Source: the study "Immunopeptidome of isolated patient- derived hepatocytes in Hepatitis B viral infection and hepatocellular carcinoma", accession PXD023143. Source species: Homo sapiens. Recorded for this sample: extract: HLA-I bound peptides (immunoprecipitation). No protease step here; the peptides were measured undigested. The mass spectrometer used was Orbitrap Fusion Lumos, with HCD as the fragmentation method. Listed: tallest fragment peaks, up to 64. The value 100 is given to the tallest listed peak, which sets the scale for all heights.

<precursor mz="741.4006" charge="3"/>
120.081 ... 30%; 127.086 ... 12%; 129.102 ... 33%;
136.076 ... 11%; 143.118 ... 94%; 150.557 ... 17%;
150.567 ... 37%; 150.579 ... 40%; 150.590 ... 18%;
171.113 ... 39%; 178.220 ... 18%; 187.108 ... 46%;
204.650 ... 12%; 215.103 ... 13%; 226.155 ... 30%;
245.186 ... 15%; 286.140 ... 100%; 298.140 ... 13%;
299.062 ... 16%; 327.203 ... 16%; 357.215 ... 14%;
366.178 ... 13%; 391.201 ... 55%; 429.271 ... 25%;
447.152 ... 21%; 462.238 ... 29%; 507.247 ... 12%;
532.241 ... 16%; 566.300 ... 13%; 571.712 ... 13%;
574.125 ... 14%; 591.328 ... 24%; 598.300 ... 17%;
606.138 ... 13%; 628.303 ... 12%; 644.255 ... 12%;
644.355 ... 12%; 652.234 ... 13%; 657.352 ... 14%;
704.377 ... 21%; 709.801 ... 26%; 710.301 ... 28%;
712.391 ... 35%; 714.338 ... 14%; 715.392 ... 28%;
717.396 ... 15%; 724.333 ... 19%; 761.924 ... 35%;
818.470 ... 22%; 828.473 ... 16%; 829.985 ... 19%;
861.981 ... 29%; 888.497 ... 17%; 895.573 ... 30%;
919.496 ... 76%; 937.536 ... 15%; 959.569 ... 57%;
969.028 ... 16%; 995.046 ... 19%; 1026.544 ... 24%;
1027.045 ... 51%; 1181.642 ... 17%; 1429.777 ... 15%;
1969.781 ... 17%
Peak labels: [(143.118, "a2"), (171.113, "b2"), (286.140, "b3"), (327.203, "y3-CH4SO"), (391.201, "y3"), (462.238, "y4"), (591.328, "y10++"), (704.377, "y6"), (712.391, "y12++"), (761.924, "y13++"), (818.470, "y14++"), (829.985, "y15-CH4SO++"), (861.981, "y15++"), (919.496, "y16++"), (969.028, "y17++"), (1026.544, "y18++"), (1027.045, "y18++ isotope"), (1181.642, "y10")]
Possible identities: {"GLDVDSLVIEHIQVNKAPKM[Oxidation]": "almost certain, 99%"}
Calculated mass: 2221.1777 Da | Explained intensity: 44% | Cleavages seen: 11 of 19 | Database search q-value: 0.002 | From protein: Large ribosomal subunit protein uL22 (RPL17, P18621) | Precursor neutral mass: 2221.180 Da